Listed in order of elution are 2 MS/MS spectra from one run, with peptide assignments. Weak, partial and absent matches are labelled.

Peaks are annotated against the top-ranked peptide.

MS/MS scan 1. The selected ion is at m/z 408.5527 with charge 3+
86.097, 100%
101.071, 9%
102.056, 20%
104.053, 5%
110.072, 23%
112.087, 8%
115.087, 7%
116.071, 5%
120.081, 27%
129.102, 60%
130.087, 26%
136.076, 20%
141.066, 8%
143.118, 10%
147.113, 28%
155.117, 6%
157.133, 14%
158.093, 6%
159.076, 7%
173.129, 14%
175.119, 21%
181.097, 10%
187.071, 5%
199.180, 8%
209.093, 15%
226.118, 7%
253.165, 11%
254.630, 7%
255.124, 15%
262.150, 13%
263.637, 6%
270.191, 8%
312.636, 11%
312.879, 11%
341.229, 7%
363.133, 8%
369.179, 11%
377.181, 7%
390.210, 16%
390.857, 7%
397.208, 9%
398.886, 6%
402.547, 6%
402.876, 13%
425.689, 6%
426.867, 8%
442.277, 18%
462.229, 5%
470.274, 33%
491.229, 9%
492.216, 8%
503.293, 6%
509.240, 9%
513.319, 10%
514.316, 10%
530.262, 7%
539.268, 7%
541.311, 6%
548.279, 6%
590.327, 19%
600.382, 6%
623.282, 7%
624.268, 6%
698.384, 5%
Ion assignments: -
Assignment: none found

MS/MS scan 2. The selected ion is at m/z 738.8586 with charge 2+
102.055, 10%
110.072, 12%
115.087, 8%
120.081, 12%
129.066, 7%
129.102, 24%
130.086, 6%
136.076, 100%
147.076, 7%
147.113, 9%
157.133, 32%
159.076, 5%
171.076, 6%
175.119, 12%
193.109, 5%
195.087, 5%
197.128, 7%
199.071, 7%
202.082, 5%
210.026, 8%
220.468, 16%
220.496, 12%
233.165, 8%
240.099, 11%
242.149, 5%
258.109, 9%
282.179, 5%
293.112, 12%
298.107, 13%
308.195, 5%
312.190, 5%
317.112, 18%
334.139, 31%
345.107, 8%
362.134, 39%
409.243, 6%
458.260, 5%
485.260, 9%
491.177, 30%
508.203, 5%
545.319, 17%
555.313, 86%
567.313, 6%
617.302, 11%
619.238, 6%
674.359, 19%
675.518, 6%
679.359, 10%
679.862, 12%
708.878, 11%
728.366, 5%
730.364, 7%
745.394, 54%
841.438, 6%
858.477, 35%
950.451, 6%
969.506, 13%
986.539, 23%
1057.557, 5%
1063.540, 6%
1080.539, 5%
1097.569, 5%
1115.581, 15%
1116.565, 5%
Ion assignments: 147.113 y1 +K, 545.319 y4 +QNR, 674.359 y5 +E, 745.394 y6 +A, 858.477 y7 +L, 986.539 y8 +Q, 1115.581 y9 +E, 199.071 b2 +SQ[Ammonia-loss], 362.134 b3 +Y, 491.177 b4 +E, 619.238 b5 +Q, 129.102 y1-H2O, 130.086 y1-NH3, 728.366 y6-NH3, 969.506 y8-NH3, 485.260 y8-NH3 2+, 1097.569 y9-H2O, 345.107 b3-NH3, 171.076 a2, 334.139 a3, 240.099 internal EQ-H2O, 242.149 internal QL, 258.109 internal EQ, 293.112 internal YE, 102.055 Imm-E, 136.076 Imm-Y
Assignment: SQ[Ammonia-loss]YEQLAEQNRK
Reliability: 70%

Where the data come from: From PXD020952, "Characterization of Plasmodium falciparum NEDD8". Biological source: Plasmodium falciparum D10. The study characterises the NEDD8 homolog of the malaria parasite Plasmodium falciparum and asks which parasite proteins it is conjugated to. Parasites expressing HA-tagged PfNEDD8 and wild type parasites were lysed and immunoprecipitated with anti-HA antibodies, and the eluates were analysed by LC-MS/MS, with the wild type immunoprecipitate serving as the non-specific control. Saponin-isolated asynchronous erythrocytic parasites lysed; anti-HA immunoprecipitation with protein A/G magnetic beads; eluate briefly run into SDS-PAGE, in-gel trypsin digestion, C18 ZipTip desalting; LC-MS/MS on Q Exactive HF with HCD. Sample conditions: strain: D10; material: asexual erythrocytic stage parasites (saponin-isolated); genotype: expressing HA-tagged PfNEDD8; treatment: anti-HA immunoprecipitation; medium: RPMI1640-albumax in human erythrocytes; time: asynchronous culture; extract: anti-HA immunoprecipitate, in-gel trypsin digest. Protein digestion was performed with trypsin. MS instrument: Q Exactive HF | fragmentation: HCD.